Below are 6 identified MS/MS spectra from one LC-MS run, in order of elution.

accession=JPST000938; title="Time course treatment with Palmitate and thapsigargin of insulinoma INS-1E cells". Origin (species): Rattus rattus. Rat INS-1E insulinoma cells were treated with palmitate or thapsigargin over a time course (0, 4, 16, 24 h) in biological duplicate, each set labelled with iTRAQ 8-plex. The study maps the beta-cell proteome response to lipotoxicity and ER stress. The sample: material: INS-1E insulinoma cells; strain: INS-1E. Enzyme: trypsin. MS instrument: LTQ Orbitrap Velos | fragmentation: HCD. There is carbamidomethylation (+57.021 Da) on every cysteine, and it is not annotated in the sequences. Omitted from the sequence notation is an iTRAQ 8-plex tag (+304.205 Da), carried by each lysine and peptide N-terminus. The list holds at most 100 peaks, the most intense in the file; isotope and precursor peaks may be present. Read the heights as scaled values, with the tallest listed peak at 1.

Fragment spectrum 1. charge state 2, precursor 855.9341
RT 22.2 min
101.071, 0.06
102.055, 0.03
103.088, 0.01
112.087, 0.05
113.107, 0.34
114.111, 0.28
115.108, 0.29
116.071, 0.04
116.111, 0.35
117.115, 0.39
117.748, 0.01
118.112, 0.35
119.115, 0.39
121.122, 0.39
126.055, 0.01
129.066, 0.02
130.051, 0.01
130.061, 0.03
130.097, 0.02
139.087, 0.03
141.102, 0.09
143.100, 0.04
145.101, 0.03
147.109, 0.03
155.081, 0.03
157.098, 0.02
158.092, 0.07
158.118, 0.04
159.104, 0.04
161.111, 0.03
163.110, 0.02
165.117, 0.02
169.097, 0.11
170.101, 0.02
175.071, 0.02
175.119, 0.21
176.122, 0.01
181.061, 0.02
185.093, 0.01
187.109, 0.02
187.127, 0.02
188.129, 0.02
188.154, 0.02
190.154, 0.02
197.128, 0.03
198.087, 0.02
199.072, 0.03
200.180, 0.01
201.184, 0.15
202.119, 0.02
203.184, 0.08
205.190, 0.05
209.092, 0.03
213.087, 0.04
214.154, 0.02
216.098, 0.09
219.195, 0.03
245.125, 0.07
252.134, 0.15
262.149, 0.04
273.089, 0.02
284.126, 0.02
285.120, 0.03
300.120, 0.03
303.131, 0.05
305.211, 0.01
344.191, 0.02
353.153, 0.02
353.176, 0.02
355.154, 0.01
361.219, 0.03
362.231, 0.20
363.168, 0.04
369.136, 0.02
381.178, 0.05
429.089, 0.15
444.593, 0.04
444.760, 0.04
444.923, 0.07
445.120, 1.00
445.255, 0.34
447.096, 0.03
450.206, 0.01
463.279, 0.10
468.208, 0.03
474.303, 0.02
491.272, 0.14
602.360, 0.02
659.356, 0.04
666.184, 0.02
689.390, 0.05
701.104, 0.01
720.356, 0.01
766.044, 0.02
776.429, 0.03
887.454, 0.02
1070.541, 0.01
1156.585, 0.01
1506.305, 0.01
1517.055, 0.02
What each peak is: y1+ (175.119), y2+ (262.149), y3+ (361.219), y4+ (474.303), y5+ (602.360), y6+ (689.390), y7+ (776.429), b1+ (362.231), b2+ (491.272), b4+ (659.356), y1-NH3+ (158.092), y2-NH3+ (245.125), y3-NH3+ (344.191), y8-H2O+ (887.454), y11-CH4SO+ (1156.585), a2+ (463.279), int SSQ-H2O (285.120), int SSQ (303.131), immonium Q (101.071), immonium E (102.055), immonium R-NH3 (112.087), tag ion (305.211), reporter (113.107), reporter (114.111), reporter (115.108), reporter (116.111), reporter (117.115), reporter (118.112), reporter (119.115), reporter (121.122), y1+ isotope (176.122)
Ranking:
  GEPAM(ox)ESSQIVSR - 0.99
PTMs: oxidation on M5 | Error: -1.4 ppm

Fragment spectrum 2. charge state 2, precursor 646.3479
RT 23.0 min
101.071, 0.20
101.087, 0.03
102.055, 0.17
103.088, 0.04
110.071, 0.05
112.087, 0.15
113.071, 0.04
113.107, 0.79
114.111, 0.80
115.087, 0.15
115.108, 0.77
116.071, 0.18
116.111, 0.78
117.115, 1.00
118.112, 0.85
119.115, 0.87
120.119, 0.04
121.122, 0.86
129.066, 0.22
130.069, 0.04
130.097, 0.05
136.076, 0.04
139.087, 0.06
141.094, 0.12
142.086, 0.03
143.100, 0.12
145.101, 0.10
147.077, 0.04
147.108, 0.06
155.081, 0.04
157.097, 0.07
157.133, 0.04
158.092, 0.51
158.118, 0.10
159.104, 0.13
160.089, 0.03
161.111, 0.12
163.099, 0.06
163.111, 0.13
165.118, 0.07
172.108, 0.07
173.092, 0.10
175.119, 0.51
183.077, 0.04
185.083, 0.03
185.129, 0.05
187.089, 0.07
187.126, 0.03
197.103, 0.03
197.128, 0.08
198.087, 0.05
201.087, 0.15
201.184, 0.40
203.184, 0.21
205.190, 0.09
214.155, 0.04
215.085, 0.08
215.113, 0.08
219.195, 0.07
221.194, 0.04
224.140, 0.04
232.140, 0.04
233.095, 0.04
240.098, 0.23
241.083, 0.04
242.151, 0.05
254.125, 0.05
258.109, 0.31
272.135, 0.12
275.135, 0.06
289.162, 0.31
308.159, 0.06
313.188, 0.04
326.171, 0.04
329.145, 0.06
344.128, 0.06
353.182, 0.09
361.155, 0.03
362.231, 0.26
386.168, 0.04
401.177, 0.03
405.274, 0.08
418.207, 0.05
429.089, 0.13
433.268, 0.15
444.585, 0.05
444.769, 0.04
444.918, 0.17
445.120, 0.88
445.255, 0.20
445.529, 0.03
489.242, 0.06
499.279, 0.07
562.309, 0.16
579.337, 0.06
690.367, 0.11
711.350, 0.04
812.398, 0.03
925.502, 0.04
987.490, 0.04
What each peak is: y1+ (175.119), y2+ (232.140), y3+ (289.162), y4+ (418.207), y5+ (489.242), b1+ (362.231), b2+ (433.268), b3+ (562.309), b4+ (690.367), y1-NH3+ (158.092), y2-NH3+ (215.113), y3-NH3+ (272.135), y4-NH3+ (401.177), a2+ (405.274), int AEG-H2O (240.098), int AEG (258.109), int QLA (313.188), int AEQ (329.145), immonium Q (101.071), immonium E (102.055), immonium R-NH3 (112.087), reporter (113.107), reporter (114.111), reporter (115.108), reporter (116.111), reporter (117.115), reporter (118.112), reporter (119.115), reporter (120.119), reporter (121.122)
Ranking:
  GAEQLAEGGR - 0.99
PTMs: only the fixed ones | Error: -1.7 ppm

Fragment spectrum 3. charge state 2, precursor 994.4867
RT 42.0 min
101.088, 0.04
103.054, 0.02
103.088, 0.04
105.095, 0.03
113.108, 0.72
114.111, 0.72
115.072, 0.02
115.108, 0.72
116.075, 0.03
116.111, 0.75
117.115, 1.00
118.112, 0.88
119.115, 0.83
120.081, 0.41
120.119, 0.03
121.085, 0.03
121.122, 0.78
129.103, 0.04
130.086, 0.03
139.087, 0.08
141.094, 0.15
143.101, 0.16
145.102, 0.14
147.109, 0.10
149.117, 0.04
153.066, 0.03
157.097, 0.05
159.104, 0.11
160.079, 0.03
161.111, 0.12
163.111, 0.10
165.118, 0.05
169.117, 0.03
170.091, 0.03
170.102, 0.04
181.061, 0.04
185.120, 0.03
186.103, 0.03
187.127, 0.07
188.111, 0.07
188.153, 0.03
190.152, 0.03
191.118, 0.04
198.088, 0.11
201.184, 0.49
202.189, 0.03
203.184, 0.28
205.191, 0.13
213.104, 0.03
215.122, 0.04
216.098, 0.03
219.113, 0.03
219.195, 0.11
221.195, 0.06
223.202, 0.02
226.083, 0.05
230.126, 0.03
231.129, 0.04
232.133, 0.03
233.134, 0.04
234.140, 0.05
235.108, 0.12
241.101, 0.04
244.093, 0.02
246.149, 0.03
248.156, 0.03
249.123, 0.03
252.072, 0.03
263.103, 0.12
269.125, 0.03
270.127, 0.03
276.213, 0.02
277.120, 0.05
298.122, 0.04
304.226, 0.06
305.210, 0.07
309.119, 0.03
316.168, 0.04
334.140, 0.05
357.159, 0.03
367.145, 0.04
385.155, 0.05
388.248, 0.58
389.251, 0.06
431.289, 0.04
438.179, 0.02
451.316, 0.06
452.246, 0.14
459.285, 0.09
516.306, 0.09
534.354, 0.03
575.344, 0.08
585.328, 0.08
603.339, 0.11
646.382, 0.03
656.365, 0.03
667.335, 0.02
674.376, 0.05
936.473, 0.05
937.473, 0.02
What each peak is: y1+ (451.316), b1+ (452.246), b4+ (667.335), y2-CH4SO+ (534.354), b2-CH4SO+ (459.285), b3-CH4SO+ (516.306), b4-CH4SO+ (603.339), b5-CH4SO+ (674.376), b7-CH4SO+ (936.473), tag ion (305.210), reporter (113.108), reporter (114.111), reporter (115.108), reporter (116.111), reporter (117.115), reporter (118.112), reporter (119.115), reporter (120.119), reporter (121.122), b7-CH4SO+ isotope (937.473)
Ranking:
  M(ox)AGSAFDFENM(ox)K - 0.90
PTMs: oxidation on M1 and oxidation on M11 | Error: -2.6 ppm

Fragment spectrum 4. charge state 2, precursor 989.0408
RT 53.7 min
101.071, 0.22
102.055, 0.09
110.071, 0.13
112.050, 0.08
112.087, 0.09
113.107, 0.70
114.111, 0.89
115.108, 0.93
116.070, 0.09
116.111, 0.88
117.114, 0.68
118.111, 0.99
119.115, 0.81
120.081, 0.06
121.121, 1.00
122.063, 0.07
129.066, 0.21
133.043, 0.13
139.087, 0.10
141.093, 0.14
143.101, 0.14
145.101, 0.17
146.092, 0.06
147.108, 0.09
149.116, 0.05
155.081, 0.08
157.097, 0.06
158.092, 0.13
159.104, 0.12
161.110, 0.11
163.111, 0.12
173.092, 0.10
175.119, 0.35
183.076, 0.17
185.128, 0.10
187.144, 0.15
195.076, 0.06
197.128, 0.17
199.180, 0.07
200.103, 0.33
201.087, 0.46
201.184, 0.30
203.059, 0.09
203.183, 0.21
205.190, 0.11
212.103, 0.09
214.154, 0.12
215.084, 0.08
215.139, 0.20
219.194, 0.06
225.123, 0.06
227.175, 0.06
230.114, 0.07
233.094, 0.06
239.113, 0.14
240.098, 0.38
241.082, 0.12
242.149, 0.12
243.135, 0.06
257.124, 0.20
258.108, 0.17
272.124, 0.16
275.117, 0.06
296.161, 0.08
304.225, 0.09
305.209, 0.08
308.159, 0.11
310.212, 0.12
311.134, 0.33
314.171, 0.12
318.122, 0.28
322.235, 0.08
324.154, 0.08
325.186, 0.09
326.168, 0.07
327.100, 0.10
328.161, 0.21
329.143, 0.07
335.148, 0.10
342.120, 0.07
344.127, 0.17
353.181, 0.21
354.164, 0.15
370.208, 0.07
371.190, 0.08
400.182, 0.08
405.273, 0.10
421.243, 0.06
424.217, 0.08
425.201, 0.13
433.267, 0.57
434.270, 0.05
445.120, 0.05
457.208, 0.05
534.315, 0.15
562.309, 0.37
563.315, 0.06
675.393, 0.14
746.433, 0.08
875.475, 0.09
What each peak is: y1+ (175.119), y2+ (335.148), b1+ (433.267), b2+ (562.309), b3+ (675.393), b4+ (746.433), b5+ (875.475), y1-NH3+ (158.092), y2-NH3+ (318.122), a1+ (405.273), a2+ (534.315), immonium Q (101.071), immonium E (102.055), immonium R-NH3 (112.087), immonium C(cam) (133.043), tag ion (305.209), reporter (113.107), reporter (114.111), reporter (115.108), reporter (116.111), reporter (117.114), reporter (118.111), reporter (119.115), reporter (121.121), b1+ isotope (434.270), b2+ isotope (563.315)
Ranking:
  QEIAEAQQLITICR - 0.99
PTMs: only the fixed ones | Error: +0.1 ppm

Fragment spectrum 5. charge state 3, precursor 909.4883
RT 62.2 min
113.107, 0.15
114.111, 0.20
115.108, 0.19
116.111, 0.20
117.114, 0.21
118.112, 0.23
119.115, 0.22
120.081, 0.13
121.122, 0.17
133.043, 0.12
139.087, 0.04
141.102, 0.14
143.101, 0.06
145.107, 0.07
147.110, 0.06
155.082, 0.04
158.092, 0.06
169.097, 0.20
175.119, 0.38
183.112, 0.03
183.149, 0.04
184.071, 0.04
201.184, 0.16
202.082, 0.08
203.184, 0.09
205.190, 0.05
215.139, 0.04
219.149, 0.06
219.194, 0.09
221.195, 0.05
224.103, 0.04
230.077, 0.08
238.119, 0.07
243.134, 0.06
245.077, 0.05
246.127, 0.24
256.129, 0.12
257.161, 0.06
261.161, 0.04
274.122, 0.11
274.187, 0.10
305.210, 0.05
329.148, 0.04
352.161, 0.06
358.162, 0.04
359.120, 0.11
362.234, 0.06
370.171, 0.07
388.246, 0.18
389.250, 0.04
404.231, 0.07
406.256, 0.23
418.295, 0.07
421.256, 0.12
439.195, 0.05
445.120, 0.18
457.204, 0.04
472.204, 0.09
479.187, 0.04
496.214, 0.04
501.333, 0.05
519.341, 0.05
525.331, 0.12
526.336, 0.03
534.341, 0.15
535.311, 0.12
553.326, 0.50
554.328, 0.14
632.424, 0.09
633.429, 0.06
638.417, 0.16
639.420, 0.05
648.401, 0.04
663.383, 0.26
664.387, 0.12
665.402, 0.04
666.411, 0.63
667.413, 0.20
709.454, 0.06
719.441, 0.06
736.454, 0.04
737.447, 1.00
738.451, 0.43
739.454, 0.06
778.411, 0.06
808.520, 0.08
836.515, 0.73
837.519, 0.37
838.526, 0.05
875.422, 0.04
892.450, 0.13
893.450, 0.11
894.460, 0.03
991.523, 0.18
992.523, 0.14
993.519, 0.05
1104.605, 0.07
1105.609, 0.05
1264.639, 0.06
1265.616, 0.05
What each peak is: y1+ (175.119), y2+ (274.187), y3+ (421.256), y4+ (534.341), y5+ (663.383), y6+ (778.411), y7+ (892.450), y8+ (991.523), y9+ (1104.605), y10+ (1264.639), b1+ (406.256), b2+ (553.326), b3+ (666.411), b4+ (737.447), b5+ (836.515), y1-NH3+ (158.092), y2-NH3+ (257.161), y3-NH3+ (404.231), y7-NH3+ (875.422), b2-H2O+ (535.311), b3-H2O+ (648.401), b4-H2O+ (719.441), a2+ (525.331), a3+ (638.417), a4+ (709.454), a5+ (808.520), int PA-CO (141.102), int PA (169.097), int SN-H2O (184.071), int SN (202.082), int EL-CO (215.139), int ND (230.077), int PAS-H2O (238.119), int EL (243.134), int DE (245.077), int LC-CO (246.127), int PAS (256.129), int FI (261.161), int LC (274.122), int VND (329.148), int DEL (358.162), int NDE (359.120), int PASN (370.171), int PASNS (457.204), int NDEL (472.204), immonium C(cam) (133.043), tag ion (305.210), reporter (113.107), reporter (114.111), reporter (115.108), reporter (116.111), reporter (117.114), reporter (118.112), reporter (119.115), reporter (121.122), a2+ isotope (526.336), b2+ isotope (554.328), a3+ isotope (639.420), y5+ isotope (664.387), b3+ isotope (667.413), b4+ isotope (738.451), b4+ 2nd isotope (739.454), b5+ isotope (837.519), b5+ 2nd isotope (838.526), y7+ isotope (893.450), y7+ 2nd isotope (894.460), y8+ isotope (992.523), y8+ 2nd isotope (993.519), y9+ isotope (1105.609)
Ranking:
  TFIAVPASNSGLCIVNDELFVR - 0.99
PTMs: only the fixed ones | Error: +0.5 ppm

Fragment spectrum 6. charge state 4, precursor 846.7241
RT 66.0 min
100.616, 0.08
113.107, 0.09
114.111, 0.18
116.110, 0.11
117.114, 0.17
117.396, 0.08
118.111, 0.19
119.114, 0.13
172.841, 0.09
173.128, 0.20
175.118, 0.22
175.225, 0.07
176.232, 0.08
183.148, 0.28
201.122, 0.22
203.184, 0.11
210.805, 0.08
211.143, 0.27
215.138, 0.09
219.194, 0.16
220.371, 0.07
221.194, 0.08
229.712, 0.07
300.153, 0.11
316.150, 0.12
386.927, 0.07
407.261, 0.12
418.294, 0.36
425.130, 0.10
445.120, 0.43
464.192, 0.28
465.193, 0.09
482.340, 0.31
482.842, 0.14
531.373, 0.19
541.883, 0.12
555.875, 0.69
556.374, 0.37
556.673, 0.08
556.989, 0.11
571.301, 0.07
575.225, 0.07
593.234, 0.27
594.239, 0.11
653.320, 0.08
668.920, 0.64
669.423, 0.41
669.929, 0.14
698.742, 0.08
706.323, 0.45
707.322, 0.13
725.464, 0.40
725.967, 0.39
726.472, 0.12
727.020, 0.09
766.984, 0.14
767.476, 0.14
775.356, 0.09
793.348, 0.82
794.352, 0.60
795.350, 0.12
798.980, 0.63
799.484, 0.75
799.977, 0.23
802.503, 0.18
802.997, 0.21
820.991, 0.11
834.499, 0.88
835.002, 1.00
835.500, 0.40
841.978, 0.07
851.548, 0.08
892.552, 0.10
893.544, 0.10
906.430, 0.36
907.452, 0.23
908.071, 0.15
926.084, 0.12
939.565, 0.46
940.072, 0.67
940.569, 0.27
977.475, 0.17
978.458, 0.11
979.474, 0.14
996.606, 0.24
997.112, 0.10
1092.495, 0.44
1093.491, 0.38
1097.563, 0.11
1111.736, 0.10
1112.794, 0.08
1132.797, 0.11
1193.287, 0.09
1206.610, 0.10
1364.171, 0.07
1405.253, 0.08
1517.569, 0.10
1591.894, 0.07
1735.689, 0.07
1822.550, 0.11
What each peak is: y1+ (175.118), y3+ (464.192), y4+ (593.234), y5+ (706.323), y6+ (793.348), y7+ (906.430), y8+ (977.475), y9+ (1092.495), b1+ (418.294), b2+ (531.373), b3++ (482.340), b4++ (555.875), b6++ (668.920), b7++ (725.464), b8++ (798.980), b9++ (834.499), b11++ (939.565), y4-H2O+ (575.225), int SI-CO (173.128), int PL-CO (183.148), int SI (201.122), int PL (211.143), int LT (215.138), int IDA (300.153), int SID (316.150), reporter (113.107), reporter (114.111), reporter (116.110), reporter (117.114), reporter (118.111), reporter (119.114), y3+ isotope (465.193), b3++ isotope (482.842), b4++ isotope (556.374), y4+ isotope (594.239), b6++ isotope (669.423), b6++ 2nd isotope (669.929), y5+ isotope (707.322), b7++ isotope (725.967), b7++ 2nd isotope (726.472), y6+ isotope (794.352), y6+ 2nd isotope (795.350), b8++ isotope (799.484), b8++ 2nd isotope (799.977), b9++ isotope (835.002), b9++ 2nd isotope (835.500), b11++ isotope (940.072), b11++ 2nd isotope (940.569), y9+ isotope (1093.491)
Ranking:
  LIKFPEIM(ox)APLLTSIDAISLECER - 0.99
PTMs: oxidation on M8 | Error: -1.0 ppm